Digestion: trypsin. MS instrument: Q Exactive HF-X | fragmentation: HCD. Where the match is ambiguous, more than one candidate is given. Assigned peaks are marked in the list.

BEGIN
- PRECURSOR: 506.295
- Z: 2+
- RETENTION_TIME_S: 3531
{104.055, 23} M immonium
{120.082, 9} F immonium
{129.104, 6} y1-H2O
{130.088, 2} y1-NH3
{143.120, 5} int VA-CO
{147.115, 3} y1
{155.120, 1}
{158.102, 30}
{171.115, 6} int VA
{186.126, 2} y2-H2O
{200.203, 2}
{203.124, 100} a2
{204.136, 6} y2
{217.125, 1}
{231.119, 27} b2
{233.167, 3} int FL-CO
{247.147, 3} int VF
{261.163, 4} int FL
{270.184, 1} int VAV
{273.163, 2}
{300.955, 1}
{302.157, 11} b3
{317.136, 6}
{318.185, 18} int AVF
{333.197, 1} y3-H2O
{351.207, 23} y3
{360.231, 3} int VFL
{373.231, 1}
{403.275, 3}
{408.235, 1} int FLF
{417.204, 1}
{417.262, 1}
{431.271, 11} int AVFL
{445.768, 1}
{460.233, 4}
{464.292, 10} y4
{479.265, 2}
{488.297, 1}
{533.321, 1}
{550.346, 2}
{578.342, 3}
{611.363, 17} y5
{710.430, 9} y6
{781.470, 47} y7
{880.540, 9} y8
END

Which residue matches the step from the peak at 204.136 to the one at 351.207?
A gap of 147.071 fits phenylalanine (F), residue mass 147.068.

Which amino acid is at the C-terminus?
Lysine, i.e. K.

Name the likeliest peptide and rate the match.
MVAVFLFGK, confident, 99%